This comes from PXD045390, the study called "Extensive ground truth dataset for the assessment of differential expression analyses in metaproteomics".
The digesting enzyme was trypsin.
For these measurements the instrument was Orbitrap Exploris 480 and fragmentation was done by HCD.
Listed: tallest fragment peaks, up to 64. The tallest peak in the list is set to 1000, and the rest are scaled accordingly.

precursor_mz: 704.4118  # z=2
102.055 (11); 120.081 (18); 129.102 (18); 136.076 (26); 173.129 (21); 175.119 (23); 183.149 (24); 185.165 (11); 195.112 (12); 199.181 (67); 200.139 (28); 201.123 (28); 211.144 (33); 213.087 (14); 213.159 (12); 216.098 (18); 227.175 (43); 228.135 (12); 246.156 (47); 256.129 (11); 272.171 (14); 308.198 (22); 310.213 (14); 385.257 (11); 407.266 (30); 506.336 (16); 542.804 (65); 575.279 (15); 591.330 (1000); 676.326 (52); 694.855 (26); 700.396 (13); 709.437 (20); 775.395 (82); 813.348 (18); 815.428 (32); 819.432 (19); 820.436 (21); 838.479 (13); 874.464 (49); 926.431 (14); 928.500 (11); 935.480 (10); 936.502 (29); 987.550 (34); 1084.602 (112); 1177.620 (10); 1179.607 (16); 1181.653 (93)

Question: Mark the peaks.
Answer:
175.12  y_1+ +R
246.16  y_2+ +A
575.28  y_5+ +AEE
676.33  y_6+ +T
775.40  y_7+ +V
874.46  y_8+ +V
987.55  y_9+ +L
1084.60  y_10+ +P
542.80  y_10++
1181.65  y_11+ +P
591.33  y_11++
227.18  b_2+ +LL
199.18  a_2+
173.13  internal VT-CO
183.15  internal LP-CO
185.17  internal LV-CO
195.11  internal PP
201.12  internal VT
211.14  internal LP
213.16  internal LV
308.20  internal LPP
310.21  internal PLV
407.27  internal PPLV
506.34  internal PPLVV
102.06  immonium E

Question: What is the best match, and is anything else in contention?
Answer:
* LLPPLVVTAEEAR | firm, 99%

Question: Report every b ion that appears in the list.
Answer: b2.